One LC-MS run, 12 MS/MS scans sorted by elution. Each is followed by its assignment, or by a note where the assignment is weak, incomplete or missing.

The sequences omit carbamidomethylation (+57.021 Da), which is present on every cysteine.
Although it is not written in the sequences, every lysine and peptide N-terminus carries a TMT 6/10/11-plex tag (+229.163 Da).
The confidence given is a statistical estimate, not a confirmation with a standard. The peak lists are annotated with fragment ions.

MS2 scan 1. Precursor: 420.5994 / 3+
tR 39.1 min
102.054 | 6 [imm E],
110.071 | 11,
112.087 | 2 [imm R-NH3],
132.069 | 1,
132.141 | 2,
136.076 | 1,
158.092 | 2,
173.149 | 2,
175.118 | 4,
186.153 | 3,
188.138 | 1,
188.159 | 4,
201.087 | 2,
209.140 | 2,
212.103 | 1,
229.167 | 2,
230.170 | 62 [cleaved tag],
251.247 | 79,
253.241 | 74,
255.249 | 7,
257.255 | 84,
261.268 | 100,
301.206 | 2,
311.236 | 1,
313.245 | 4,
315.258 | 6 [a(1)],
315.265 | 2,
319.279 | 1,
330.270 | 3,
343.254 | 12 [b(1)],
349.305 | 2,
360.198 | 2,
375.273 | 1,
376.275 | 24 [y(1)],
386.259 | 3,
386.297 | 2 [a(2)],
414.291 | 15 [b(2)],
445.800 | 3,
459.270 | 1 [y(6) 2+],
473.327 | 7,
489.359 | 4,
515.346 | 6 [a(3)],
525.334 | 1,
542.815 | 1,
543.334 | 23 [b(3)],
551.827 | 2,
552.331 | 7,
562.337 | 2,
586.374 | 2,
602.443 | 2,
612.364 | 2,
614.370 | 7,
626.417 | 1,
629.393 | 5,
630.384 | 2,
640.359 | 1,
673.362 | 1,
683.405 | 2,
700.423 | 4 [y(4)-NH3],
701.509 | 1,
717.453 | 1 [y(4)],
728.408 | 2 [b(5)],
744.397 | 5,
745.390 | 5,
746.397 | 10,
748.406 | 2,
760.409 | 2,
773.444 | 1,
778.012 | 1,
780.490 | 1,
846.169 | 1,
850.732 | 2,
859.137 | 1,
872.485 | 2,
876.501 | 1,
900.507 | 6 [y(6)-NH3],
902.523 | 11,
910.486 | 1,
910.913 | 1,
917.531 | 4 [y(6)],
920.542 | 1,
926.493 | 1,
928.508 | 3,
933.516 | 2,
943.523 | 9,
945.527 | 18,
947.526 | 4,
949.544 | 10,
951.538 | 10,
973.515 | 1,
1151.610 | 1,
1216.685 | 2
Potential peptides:
* LAEQGRK [45%]

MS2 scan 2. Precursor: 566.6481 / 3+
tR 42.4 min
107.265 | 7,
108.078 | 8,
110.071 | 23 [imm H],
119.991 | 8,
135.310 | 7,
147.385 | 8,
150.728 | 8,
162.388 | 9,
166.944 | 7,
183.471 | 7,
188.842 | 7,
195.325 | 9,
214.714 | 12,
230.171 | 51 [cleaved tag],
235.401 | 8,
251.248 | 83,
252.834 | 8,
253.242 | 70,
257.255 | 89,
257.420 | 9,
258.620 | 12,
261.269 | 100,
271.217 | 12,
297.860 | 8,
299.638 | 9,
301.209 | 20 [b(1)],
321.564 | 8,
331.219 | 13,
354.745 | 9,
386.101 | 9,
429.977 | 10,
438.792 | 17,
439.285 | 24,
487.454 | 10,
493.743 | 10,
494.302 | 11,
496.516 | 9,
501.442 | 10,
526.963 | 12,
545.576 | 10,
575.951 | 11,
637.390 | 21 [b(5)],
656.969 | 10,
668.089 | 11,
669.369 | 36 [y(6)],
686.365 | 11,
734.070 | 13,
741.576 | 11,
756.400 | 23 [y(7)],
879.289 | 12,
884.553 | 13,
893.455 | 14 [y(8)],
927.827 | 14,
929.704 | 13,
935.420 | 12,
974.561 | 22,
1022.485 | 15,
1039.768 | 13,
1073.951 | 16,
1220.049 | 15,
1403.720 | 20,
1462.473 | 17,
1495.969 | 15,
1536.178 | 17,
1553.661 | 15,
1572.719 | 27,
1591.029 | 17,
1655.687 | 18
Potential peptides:
* APPAAPAHSPATQPR [70%]

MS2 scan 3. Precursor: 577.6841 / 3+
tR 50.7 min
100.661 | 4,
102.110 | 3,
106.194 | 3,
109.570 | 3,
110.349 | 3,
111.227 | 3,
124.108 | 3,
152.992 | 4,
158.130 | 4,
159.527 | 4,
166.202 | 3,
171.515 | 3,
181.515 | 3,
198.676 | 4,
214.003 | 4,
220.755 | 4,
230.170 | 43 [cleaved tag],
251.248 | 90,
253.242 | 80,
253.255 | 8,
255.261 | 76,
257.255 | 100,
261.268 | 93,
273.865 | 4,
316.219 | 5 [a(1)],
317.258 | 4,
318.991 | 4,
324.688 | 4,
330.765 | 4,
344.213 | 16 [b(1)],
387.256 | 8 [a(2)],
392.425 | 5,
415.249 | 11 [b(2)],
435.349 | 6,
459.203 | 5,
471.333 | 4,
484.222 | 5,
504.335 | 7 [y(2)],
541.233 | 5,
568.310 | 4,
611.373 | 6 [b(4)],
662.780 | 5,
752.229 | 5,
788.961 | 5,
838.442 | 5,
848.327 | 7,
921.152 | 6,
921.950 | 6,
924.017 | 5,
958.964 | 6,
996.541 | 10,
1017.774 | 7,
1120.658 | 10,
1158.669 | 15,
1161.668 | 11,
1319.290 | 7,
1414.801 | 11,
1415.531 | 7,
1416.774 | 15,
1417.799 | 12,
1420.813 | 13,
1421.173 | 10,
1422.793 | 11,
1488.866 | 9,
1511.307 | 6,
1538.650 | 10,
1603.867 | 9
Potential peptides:
* NAPVGSKDQK [45%]

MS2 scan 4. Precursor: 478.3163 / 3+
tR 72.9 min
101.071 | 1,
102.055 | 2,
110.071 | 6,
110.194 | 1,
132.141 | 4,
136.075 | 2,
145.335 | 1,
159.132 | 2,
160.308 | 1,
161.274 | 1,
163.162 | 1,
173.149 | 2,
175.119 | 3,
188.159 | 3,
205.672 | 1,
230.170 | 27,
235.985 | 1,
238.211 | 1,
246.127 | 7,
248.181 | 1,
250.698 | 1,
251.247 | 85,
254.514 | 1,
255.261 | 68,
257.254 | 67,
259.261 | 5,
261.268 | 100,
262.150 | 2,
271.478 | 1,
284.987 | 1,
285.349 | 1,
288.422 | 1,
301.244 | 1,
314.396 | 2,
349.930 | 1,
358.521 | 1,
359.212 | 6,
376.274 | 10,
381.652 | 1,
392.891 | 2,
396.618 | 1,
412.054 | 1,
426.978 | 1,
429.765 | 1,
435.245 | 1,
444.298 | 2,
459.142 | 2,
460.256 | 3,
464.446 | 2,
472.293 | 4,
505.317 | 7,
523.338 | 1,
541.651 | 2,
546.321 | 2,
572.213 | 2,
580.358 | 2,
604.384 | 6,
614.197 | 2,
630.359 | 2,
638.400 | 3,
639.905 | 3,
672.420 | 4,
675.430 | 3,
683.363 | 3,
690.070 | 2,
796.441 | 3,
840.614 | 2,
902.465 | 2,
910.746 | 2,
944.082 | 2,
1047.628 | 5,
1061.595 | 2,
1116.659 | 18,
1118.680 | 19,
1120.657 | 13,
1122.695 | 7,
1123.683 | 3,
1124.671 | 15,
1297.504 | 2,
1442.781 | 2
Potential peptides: no confident match

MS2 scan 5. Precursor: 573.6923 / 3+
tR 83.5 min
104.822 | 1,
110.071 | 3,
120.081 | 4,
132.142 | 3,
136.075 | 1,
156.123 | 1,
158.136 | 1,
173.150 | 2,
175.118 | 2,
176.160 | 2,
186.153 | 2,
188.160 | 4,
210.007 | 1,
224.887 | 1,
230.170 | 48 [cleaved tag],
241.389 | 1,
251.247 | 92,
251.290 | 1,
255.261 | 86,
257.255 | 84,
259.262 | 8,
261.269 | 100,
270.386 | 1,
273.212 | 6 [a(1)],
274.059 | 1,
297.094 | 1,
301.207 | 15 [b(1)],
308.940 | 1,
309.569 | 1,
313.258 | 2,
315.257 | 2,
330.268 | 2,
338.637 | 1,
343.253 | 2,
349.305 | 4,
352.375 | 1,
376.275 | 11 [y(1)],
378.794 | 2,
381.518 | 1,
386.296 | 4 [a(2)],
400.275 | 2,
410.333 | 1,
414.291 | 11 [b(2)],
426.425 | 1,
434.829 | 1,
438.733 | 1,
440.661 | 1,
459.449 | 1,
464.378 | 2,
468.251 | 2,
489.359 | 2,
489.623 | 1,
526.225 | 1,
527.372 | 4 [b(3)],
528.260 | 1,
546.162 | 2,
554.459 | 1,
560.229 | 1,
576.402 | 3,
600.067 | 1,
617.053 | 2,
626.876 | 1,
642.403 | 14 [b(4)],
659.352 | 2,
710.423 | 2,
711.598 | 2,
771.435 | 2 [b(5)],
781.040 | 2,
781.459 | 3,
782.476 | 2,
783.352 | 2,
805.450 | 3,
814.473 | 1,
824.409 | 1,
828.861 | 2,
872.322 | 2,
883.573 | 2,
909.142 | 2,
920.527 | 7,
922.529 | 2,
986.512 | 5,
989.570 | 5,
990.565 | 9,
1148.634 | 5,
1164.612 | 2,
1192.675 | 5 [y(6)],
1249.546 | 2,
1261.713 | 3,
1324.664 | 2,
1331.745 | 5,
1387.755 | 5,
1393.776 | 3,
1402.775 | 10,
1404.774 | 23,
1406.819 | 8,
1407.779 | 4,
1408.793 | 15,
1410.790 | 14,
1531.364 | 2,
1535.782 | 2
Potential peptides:
* AILDENTKK [70%]

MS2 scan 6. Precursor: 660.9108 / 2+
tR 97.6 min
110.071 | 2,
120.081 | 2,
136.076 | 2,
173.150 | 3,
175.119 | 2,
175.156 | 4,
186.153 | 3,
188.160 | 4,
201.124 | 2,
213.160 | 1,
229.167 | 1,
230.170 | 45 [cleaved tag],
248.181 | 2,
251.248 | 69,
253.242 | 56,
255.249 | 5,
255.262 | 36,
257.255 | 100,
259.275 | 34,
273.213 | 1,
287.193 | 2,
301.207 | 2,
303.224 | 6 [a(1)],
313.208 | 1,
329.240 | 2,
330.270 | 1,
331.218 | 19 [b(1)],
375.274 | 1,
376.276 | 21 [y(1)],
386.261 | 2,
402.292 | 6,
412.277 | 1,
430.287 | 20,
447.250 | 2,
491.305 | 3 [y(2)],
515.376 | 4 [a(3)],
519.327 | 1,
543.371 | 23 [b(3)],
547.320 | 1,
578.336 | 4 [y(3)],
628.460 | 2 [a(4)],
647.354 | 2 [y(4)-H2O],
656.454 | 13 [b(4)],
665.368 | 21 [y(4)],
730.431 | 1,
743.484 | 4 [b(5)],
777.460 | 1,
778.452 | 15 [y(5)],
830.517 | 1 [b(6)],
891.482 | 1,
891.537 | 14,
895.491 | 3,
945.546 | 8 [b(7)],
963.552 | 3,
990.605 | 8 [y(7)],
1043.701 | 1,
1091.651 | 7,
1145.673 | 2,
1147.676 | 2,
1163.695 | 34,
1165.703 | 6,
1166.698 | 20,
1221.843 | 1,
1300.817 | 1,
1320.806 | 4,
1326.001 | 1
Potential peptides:
* TLVISSDK [50%]
* TLIVSSDK [15%]
These differ by one swap of neighbours.

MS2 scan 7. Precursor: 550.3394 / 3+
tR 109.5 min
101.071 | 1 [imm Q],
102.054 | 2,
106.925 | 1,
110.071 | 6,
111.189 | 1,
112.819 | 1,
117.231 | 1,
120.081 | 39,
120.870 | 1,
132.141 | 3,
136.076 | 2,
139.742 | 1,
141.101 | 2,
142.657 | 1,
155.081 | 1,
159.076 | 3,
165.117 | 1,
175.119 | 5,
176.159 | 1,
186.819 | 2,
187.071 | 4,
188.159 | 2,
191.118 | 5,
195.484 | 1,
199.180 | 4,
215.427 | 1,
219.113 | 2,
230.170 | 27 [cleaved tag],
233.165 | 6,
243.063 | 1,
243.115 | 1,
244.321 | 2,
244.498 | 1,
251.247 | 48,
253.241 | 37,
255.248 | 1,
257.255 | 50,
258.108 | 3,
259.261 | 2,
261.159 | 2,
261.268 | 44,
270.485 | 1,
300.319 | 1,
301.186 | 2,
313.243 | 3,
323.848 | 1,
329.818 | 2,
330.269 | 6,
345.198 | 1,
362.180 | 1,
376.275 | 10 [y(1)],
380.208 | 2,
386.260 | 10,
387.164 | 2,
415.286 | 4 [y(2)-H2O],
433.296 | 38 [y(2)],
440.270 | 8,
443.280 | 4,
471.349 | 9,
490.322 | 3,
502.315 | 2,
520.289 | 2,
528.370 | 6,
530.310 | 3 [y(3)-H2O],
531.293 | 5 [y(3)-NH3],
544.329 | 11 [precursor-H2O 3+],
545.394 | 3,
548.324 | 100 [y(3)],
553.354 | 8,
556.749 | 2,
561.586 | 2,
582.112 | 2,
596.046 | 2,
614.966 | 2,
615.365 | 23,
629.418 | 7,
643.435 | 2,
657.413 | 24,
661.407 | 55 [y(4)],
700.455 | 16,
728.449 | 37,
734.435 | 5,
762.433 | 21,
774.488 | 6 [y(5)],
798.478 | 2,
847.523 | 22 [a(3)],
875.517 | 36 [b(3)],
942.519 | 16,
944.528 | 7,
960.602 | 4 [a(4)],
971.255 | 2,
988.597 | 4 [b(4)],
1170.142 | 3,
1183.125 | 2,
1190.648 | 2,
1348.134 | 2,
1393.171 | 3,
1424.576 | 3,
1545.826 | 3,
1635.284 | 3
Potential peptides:
* CKQIIDGK [30%]
* CKQIIGDK [5%]
These differ by one swap of neighbours.

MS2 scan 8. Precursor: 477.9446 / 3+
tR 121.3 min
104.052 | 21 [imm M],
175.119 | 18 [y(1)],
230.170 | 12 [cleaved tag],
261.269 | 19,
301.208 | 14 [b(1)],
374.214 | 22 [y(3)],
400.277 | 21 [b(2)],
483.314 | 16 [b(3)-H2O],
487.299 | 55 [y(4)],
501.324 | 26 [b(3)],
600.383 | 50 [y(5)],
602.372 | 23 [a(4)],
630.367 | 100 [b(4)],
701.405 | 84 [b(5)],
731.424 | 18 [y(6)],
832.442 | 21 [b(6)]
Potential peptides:
* AVTEAMLIQAR [99%]
Mods: only the fixed ones | Chemical formula: C59[13C]4H111N16[15N]O18S | Calculated monoisotopic mass: 1430.8118 Da | Precursor error: +0.1 ppm | Source protein: Cilia- and flagella-associated protein 45 (MGAL_10B036346, A0A8B6EZW6) | Residues: 424-434

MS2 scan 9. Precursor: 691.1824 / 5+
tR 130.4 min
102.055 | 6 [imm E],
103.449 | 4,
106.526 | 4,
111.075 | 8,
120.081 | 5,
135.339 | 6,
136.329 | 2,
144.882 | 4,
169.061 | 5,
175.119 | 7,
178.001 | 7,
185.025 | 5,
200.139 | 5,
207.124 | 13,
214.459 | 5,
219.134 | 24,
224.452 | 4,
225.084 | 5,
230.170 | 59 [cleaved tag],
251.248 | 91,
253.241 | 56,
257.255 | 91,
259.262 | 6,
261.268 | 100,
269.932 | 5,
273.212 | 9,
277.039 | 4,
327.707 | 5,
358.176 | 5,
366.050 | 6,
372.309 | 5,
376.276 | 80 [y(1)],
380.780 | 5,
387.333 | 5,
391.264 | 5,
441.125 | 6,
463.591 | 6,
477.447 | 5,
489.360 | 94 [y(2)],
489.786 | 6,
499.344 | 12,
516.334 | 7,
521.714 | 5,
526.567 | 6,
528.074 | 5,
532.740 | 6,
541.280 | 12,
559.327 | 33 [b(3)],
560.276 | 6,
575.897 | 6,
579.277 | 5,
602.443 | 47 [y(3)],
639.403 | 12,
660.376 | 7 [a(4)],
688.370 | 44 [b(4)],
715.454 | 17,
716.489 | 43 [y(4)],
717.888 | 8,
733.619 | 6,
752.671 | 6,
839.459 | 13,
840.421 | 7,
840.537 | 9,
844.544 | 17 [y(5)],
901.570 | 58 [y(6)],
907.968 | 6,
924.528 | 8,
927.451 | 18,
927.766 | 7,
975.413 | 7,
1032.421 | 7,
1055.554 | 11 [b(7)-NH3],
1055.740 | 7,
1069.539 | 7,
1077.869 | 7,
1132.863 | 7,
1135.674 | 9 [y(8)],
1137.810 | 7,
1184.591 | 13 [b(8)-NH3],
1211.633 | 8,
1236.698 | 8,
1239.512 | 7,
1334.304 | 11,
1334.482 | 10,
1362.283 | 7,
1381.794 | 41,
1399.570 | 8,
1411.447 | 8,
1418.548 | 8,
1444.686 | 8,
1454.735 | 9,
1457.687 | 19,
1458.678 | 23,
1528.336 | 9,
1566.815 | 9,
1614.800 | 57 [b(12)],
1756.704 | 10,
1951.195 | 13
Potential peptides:
* LTDEIRDEIANDPM[Oxidation]KTPHGQNLLK [90%]
Mods: oxidation on M14 | Chemical formula: C141[13C]12H254N37[15N]3O47S | Calculated monoisotopic mass: 3450.8749 Da | Precursor error: +0.2 ppm

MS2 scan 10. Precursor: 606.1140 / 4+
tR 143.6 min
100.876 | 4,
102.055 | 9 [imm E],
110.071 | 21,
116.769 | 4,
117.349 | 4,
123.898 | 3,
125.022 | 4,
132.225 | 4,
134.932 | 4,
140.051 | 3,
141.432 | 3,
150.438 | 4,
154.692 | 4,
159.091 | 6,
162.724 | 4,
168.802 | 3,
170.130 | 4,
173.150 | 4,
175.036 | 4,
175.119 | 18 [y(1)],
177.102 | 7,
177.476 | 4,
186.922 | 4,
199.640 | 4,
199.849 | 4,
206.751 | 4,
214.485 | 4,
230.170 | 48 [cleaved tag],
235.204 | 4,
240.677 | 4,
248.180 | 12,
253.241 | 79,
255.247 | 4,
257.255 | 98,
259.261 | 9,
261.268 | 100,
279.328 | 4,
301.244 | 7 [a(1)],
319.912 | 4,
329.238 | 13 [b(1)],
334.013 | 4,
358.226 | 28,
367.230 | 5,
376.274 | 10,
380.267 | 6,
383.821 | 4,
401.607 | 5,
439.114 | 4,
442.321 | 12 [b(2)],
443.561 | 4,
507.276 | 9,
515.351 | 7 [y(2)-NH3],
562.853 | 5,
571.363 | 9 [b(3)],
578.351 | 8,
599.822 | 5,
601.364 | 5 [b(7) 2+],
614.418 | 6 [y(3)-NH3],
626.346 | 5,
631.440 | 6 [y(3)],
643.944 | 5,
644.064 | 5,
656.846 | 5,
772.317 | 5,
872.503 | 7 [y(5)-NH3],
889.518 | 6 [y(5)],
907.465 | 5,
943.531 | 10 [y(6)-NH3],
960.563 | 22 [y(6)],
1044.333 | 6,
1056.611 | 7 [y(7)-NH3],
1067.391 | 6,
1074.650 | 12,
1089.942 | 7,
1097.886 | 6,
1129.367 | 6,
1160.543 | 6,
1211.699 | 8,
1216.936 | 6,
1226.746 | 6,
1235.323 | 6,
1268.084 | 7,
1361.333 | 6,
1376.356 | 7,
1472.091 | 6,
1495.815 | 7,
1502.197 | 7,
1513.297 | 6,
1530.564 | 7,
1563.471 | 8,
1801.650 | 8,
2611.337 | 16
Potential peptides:
* VLEKGESFIAEEVKR [90%]
Mods: only the fixed ones | Chemical formula: C101[13C]12H188N23[15N]3O31 | Calculated monoisotopic mass: 2420.4247 Da | Precursor error: +0.9 ppm | Source protein: Endoplasmic reticulum resident protein 29 (MGAL_10B002933, A0A8B6FHR2) | Residues: 202-216

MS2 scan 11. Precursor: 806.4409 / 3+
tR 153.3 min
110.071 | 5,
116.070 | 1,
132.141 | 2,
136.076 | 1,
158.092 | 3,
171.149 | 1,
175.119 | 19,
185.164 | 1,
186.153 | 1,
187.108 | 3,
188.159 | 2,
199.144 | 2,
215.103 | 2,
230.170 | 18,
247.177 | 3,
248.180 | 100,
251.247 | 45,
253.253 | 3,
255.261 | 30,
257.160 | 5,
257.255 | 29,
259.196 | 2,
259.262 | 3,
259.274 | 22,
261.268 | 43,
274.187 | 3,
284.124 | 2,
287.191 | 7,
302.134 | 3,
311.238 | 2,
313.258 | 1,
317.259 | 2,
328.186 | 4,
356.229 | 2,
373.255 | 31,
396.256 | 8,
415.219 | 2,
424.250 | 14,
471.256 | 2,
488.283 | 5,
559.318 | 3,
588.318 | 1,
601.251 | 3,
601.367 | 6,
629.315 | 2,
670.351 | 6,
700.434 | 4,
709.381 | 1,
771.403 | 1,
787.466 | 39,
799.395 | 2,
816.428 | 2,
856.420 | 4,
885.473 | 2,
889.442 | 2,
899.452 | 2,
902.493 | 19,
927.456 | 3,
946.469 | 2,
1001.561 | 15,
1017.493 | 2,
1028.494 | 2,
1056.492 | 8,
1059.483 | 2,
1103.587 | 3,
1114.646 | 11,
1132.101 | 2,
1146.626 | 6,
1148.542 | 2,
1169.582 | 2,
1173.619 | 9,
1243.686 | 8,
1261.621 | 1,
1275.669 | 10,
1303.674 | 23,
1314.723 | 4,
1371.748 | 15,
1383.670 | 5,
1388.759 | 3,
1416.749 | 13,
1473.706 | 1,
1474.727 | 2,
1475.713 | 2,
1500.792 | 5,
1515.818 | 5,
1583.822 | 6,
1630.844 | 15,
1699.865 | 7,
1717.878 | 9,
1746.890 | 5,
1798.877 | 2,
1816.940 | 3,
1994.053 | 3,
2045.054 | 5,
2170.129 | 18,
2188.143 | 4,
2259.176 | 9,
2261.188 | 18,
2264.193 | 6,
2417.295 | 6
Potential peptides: not identified

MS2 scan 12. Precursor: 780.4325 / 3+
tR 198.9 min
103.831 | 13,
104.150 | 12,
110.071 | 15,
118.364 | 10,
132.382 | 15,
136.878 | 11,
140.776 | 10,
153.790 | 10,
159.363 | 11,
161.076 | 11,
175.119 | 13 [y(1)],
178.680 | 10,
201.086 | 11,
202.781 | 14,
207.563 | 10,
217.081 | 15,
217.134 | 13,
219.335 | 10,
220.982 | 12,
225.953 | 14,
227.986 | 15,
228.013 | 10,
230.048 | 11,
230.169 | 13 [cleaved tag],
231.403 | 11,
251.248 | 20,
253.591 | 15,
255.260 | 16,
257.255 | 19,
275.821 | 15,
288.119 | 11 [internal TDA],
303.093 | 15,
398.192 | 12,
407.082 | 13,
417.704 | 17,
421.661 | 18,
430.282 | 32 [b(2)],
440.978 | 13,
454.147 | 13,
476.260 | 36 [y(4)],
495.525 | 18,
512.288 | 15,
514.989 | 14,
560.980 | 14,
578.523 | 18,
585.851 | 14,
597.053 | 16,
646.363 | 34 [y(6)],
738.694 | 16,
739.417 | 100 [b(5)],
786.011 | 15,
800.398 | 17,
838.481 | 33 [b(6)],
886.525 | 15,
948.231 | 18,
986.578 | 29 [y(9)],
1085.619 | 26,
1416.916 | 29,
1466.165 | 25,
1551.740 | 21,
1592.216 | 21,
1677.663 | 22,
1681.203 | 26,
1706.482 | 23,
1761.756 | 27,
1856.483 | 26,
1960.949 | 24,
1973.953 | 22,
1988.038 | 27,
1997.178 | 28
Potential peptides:
* SLPPDVTDAEVVQLGIPFGR [90%]
Mods: only the fixed ones | Chemical formula: C103[13C]4H172N25[15N]O32 | Calculated monoisotopic mass: 2338.2736 Da | Precursor error: +0.9 ppm | Source protein: Polypyrimidine tract-binding protein 1 (MGAL_10B090586, A0A8B6BKT4) | Residues: 86-105

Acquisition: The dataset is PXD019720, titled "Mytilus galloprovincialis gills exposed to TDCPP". The sample originates from Mytilus galloprovincialis. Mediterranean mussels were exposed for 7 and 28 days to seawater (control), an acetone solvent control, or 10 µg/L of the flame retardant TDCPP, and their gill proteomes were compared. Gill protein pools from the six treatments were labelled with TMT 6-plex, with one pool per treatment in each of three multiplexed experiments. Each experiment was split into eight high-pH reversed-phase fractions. Recorded for this sample: run type: fraction series; material: gills; mixed conditions: control, solvent control (acetone) and TDCPP 10 µg/L at 7 and 28 days; extract: high pH reversed-phase peptide fraction; fraction: fraction 5. Proteins were subjected to digestion with trypsin. MS used: LTQ Orbitrap Elite.